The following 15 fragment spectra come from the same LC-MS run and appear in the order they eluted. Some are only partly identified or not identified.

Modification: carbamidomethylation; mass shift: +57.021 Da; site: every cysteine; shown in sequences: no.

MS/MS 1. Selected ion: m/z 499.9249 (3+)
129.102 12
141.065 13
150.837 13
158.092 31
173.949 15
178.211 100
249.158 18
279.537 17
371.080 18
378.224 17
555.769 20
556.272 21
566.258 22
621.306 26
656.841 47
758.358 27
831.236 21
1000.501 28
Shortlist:
  NAALQK(gg)HVESMR (probable)
Precursor neutral mass: 1496.753 Da
Matched peaks:
129.102 12 ?
141.065 13 ?
150.837 13 ?
158.092 31 a_2
173.949 15 ?
178.211 100 ?
249.158 18 ?
279.537 17 ?
371.080 18 ?
378.224 17 ?
555.769 20 y_8-H2O 2+
556.272 21 y_8-NH3 2+
566.258 22 ?
621.306 26 y_5
656.841 47 y_10 2+
758.358 27 y_6
831.236 21 ?
1000.501 28 y_7

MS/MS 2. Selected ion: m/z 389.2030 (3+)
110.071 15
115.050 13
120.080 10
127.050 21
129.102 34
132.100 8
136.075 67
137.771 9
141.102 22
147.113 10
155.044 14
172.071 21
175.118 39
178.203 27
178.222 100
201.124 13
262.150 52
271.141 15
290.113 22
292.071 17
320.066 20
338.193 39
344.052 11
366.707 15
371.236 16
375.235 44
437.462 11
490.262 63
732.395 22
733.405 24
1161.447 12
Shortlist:
  GNYVK(gg)DLSR (confident)
Precursor neutral mass: 1164.587 Da
Matched peaks:
110.071 15 ?
115.050 13 ?
120.080 10 ?
127.050 21 ?
129.102 34 ?
132.100 8 ?
136.075 67 immonium Y
137.771 9 ?
141.102 22 ?
147.113 10 ?
155.044 14 b_2-NH3
172.071 21 b_2
175.118 39 y_1
178.203 27 ?
178.222 100 ?
201.124 13 internal LS
262.150 52 y_2
271.141 15 ?
290.113 22 ?
292.071 17 ?
320.066 20 ?
338.193 39 ?
344.052 11 ?
366.707 15 y_5 2+
371.236 16 ?
375.235 44 y_3
437.462 11 ?
490.262 63 y_4
732.395 22 y_5
733.405 24 ?
1161.447 12 ?

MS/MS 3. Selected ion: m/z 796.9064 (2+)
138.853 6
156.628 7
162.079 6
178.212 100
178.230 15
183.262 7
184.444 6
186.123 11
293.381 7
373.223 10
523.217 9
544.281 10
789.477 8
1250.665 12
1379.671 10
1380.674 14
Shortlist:
  NVESYTK(gg)LGNPTR (probable)
Precursor neutral mass: 1591.798 Da
Matched peaks:
138.853 6 ?
156.628 7 ?
162.079 6 ?
178.212 100 ?
178.230 15 ?
183.262 7 ?
184.444 6 ?
186.123 11 a_2
293.381 7 ?
373.223 10 y_3
523.217 9 ?
544.281 10 y_5
789.477 8 ?
1250.665 12 y_10
1379.671 10 y_11
1380.674 14 y_11 13C

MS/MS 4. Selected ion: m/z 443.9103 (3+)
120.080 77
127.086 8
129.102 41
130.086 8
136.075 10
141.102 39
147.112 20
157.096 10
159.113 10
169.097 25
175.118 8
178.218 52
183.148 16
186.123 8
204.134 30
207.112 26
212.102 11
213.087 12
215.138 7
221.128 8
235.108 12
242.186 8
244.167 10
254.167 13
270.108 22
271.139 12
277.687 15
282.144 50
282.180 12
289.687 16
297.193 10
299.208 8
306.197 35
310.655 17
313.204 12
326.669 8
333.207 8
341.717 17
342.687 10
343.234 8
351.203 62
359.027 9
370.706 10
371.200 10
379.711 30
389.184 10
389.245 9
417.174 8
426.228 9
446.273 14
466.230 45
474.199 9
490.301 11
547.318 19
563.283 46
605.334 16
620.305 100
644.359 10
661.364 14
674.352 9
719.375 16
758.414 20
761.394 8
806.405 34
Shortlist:
  APLK(gg)SVGPDFGK (confident)
Precursor neutral mass: 1328.709 Da
Matched peaks:
120.080 77 immonium F
127.086 8 ?
129.102 41 y_1-H2O
130.086 8 y_1-NH3
136.075 10 ?
141.102 39 a_2
147.112 20 y_1
157.096 10 internal VG
159.113 10 ?
169.097 25 b_2
175.118 8 ?
178.218 52 ?
183.148 16 ?
186.123 8 y_2-H2O
204.134 30 y_2
207.112 26 ?
212.102 11 ?
213.087 12 internal PD
215.138 7 ?
221.128 8 ?
235.108 12 ?
242.186 8 ?
244.167 10 ?
254.167 13 ?
270.108 22 internal GPD
271.139 12 ?
277.687 15 ?
282.144 50 y_5 2+
282.180 12 b_3
289.687 16 ?
297.193 10 ?
299.208 8 ?
306.197 35 ?
310.655 17 y_6 2+
313.204 12 ?
326.669 8 ?
333.207 8 ?
341.717 17 ?
342.687 10 ?
343.234 8 ?
351.203 62 y_3
359.027 9 ?
370.706 10 ?
371.200 10 ?
379.711 30 ?
389.184 10 ?
389.245 9 ?
417.174 8 internal GPDF
426.228 9 ?
446.273 14 ?
466.230 45 y_4
474.199 9 ?
490.301 11 ?
547.318 19 ?
563.283 46 y_5
605.334 16 ?
620.305 100 y_6
644.359 10 ?
661.364 14 ?
674.352 9 ?
719.375 16 y_7
758.414 20 ?
761.394 8 ?
806.405 34 y_8

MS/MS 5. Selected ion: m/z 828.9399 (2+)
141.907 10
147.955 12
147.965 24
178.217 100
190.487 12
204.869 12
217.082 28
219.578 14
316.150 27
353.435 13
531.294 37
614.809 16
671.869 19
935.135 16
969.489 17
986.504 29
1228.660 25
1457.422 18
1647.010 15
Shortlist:
  SEVIK(gg)NNLNPTWK (probable)
Precursor neutral mass: 1655.865 Da
Matched peaks:
141.907 10 ?
147.955 12 ?
147.965 24 ?
178.217 100 ?
190.487 12 ?
204.869 12 ?
217.082 28 b_2
219.578 14 ?
316.150 27 b_3
353.435 13 ?
531.294 37 y_4
614.809 16 ?
671.869 19 ?
935.135 16 ?
969.489 17 ?
986.504 29 y_8
1228.660 25 ?
1457.422 18 ?
1647.010 15 ?

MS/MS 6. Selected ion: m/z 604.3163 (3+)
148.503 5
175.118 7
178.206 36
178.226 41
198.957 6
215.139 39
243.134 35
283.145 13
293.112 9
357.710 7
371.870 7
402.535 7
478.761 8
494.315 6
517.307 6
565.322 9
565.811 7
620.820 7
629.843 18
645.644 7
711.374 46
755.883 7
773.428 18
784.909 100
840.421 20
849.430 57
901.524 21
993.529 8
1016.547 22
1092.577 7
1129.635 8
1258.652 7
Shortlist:
  IEFYELDKK(gg)ENIR (confident)
Precursor neutral mass: 1809.927 Da
Matched peaks:
148.503 5 ?
175.118 7 y_1
178.206 36 ?
178.226 41 ?
198.957 6 ?
215.139 39 a_2
243.134 35 b_2
283.145 13 ?
293.112 9 internal YE
357.710 7 ?
371.870 7 ?
402.535 7 ?
478.761 8 ?
494.315 6 ?
517.307 6 ?
565.322 9 y_8 2+
565.811 7 ?
620.820 7 ?
629.843 18 y_9 2+
645.644 7 ?
711.374 46 y_10 2+
755.883 7 ?
773.428 18 y_5
784.909 100 y_11 2+
840.421 20 y_12-H2O 2+
849.430 57 y_12 2+
901.524 21 y_6
993.529 8 ?
1016.547 22 y_7
1092.577 7 ?
1129.635 8 y_8
1258.652 7 ?

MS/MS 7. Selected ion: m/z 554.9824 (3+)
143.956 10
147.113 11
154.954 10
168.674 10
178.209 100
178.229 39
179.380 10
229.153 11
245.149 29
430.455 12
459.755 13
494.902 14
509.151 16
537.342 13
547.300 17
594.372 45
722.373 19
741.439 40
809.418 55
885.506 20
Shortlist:
  RLPLNFLSGEK(gg)FK (probable)
Precursor neutral mass: 1661.925 Da
Matched peaks:
143.956 10 ?
147.113 11 y_1
154.954 10 ?
168.674 10 ?
178.209 100 ?
178.229 39 ?
179.380 10 ?
229.153 11 ?
245.149 29 ?
430.455 12 ?
459.755 13 ?
494.902 14 ?
509.151 16 ?
537.342 13 ?
547.300 17 ?
594.372 45 b_5
722.373 19 ?
741.439 40 b_6
809.418 55 y_6
885.506 20 ?

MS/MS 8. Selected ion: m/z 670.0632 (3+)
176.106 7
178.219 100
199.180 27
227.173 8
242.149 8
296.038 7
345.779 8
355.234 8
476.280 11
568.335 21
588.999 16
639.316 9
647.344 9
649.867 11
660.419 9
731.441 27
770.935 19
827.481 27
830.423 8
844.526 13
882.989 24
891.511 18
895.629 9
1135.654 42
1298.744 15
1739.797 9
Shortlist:
  LLQLK(gg)YPGHLAAITLSR (confident)
Precursor neutral mass: 2007.168 Da
Matched peaks:
176.106 7 ?
178.219 100 ?
199.180 27 a_2
227.173 8 b_2
242.149 8 internal LQ
296.038 7 ?
345.779 8 ?
355.234 8 b_3
476.280 11 y_4
568.335 21 y_11 2+
588.999 16 ?
639.316 9 ?
647.344 9 ?
649.867 11 y_12 2+
660.419 9 ?
731.441 27 y_7
770.935 19 y_13 2+
827.481 27 y_14 2+
830.423 8 ?
844.526 13 y_8
882.989 24 y_15-NH3 2+
891.511 18 y_15 2+
895.629 9 ?
1135.654 42 y_11
1298.744 15 y_12
1739.797 9 ?

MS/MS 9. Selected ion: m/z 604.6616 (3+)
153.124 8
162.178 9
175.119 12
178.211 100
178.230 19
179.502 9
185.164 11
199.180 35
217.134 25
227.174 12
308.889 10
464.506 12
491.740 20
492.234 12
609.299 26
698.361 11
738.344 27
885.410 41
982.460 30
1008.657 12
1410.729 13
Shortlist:
  LIK(gg)TLFPFEAEAYR (probable)
Precursor neutral mass: 1810.963 Da
Matched peaks:
153.124 8 ?
162.178 9 ?
175.119 12 y_1
178.211 100 ?
178.230 19 ?
179.502 9 ?
185.164 11 ?
199.180 35 a_2
217.134 25 ?
227.174 12 b_2
308.889 10 ?
464.506 12 ?
491.740 20 y_8 2+
492.234 12 ?
609.299 26 y_5
698.361 11 ?
738.344 27 y_6
885.410 41 y_7
982.460 30 y_8
1008.657 12 ?
1410.729 13 ?

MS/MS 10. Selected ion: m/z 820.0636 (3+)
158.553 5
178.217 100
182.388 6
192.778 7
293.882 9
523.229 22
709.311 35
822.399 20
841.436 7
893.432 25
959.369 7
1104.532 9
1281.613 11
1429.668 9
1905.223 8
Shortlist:
  VSTEEELK(gg)FLQM(ox)ALWSCTR (probable)
Precursor neutral mass: 2457.169 Da
Matched peaks:
158.553 5 ?
178.217 100 ?
182.388 6 ?
192.778 7 ?
293.882 9 ?
523.229 22 y_4
709.311 35 y_5
822.399 20 y_6
841.436 7 ?
893.432 25 y_7
959.369 7 ?
1104.532 9 y_9-CH4SO
1281.613 11 y_10
1429.668 9 ?
1905.223 8 ?

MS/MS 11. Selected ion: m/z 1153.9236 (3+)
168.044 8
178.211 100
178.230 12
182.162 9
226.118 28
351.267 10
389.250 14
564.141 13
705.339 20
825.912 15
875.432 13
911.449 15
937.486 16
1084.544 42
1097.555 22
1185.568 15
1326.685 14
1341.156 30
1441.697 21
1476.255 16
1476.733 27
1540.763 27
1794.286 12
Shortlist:
  GLPQLGTLGAGNHYAEIQVVDEIFNEYAAK(gg)K (possible)
Precursor neutral mass: 3458.749 Da
Matched peaks:
168.044 8 ?
178.211 100 ?
178.230 12 ?
182.162 9 ?
226.118 28 ?
351.267 10 ?
389.250 14 y_2
564.141 13 ?
705.339 20 ?
825.912 15 ?
875.432 13 y_14-H2O 2+
911.449 15 ?
937.486 16 y_7
1084.544 42 y_8
1097.555 22 ?
1185.568 15 ?
1326.685 14 y_10
1341.156 30 ?
1441.697 21 y_11
1476.255 16 y_26 2+
1476.733 27 ?
1540.763 27 y_12
1794.286 12 ?

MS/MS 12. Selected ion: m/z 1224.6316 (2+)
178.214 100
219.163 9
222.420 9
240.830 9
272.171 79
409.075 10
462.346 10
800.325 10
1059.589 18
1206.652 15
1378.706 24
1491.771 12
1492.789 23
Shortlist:
  YIQFYK(gg)LGDFPYVSILDPR (probable)
Precursor neutral mass: 2447.249 Da
Matched peaks:
178.214 100 ?
219.163 9 ?
222.420 9 ?
240.830 9 ?
272.171 79 y_2
409.075 10 ?
462.346 10 ?
800.325 10 ?
1059.589 18 y_9
1206.652 15 y_10
1378.706 24 y_12
1491.771 12 y_13
1492.789 23 ?

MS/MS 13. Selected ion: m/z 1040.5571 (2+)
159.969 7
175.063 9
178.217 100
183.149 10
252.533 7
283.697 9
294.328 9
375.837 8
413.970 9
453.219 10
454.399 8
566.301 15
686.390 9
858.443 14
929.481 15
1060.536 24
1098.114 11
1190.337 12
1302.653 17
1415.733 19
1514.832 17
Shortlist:
  (pyro)-QMLPIVLK(gg)MAGDQVANVR (probable)
Precursor neutral mass: 2079.100 Da
Matched peaks:
159.969 7 ?
175.063 9 ?
178.217 100 ?
183.149 10 ?
252.533 7 ?
283.697 9 ?
294.328 9 ?
375.837 8 ?
413.970 9 ?
453.219 10 b_4
454.399 8 ?
566.301 15 b_5
686.390 9 y_6
858.443 14 y_8
929.481 15 y_9
1060.536 24 y_10
1098.114 11 ?
1190.337 12 ?
1302.653 17 y_11
1415.733 19 y_12
1514.832 17 y_13

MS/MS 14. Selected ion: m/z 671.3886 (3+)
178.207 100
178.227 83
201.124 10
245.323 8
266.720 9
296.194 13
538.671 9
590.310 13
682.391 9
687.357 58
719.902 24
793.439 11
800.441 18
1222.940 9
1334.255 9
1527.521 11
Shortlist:
  LSIIFPLWK(gg)LPGFPNR (probable)
Precursor neutral mass: 2011.144 Da
Matched peaks:
178.207 100 ?
178.227 83 ?
201.124 10 b_2
245.323 8 ?
266.720 9 ?
296.194 13 b_3-H2O
538.671 9 ?
590.310 13 y_5
682.391 9 ?
687.357 58 y_6
719.902 24 y_11 2+
793.439 11 y_12 2+
800.441 18 y_7
1222.940 9 ?
1334.255 9 ?
1527.521 11 ?

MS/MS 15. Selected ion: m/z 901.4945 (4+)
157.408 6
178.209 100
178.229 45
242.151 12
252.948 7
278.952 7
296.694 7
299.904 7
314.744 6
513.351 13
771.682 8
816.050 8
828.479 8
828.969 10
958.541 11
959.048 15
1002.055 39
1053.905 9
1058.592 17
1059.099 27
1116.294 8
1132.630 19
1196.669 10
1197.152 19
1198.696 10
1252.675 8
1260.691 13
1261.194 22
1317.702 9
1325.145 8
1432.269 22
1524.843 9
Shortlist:
  LQSVQALTEIQEFISFISK(gg)QGNLSSQVPLKR (probable)
Precursor neutral mass: 3601.949 Da
Matched peaks:
157.408 6 ?
178.209 100 ?
178.229 45 ?
242.151 12 b_2
252.948 7 ?
278.952 7 ?
296.694 7 ?
299.904 7 ?
314.744 6 ?
513.351 13 y_4
771.682 8 ?
816.050 8 ?
828.479 8 y_14 2+
828.969 10 ?
958.541 11 y_16 2+
959.048 15 y_16 2+ 13C
1002.055 39 y_17 2+
1053.905 9 ?
1058.592 17 y_18 2+
1059.099 27 y_18 2+ 13C
1116.294 8 ?
1132.630 19 ?
1196.669 10 y_20 2+
1197.152 19 ?
1198.696 10 y_11
1252.675 8 ?
1260.691 13 y_21 2+
1261.194 22 y_21 2+ 13C
1317.702 9 ?
1325.145 8 ?
1432.269 22 b_25 2+
1524.843 9 ?

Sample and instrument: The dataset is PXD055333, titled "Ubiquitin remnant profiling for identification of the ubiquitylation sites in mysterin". Species sampled: Homo sapiens. Sample conditions: strain: HEK293T; material: cells; genotype: mysterin RING finger mutant (H4014N) overexpression; extract: K-ε-GG ubiquitin remnant peptide enrichment. Protease: trypsin. Which instrument and fragmentation? Orbitrap Fusion Lumos and HCD.